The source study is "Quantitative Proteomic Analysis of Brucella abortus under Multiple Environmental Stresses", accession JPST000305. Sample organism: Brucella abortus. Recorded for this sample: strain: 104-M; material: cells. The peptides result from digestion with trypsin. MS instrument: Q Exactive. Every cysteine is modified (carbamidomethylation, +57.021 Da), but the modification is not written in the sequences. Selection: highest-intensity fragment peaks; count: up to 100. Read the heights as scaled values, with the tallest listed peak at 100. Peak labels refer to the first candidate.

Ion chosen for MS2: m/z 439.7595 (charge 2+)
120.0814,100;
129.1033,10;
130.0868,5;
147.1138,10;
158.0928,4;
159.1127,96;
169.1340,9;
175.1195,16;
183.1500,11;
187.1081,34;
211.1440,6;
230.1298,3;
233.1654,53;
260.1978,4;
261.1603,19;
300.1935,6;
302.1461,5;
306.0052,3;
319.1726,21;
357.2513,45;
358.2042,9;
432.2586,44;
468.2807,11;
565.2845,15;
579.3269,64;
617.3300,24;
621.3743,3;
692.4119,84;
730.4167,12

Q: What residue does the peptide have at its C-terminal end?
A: Arginine, written R.

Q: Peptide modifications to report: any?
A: Modifications to report: none.

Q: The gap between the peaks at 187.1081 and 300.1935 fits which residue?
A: A difference of 113.0854 is observed; it matches leucine or isoleucine (L/I), residue mass 113.0841.

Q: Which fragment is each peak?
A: 175.1195 (y1); 319.1726 (y3); 432.2586 (y4); 579.3269 (y5); 692.4119 (y6); 187.1081 (b2); 300.1935 (b3); 158.0928 (y1-17); 302.1461 (y3-17); 159.1127 (a2); 233.1654 (internal LF-28); 261.1603 (internal LF); 120.0814 (Imm-F)

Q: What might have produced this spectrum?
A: SVLFLGSR
Probability correct: 99%

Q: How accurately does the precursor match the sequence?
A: Error +2.6 ppm vs. calculated m/z 439.7584.

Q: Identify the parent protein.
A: P-type Zn(2+) transporter (cadA-1, Q57AN9), residues 577 to 584.

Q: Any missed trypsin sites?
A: None present.

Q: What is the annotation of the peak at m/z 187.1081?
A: The m/z 187.1081 peak is b2, meaning the first 2 residues (SV), charge 1+.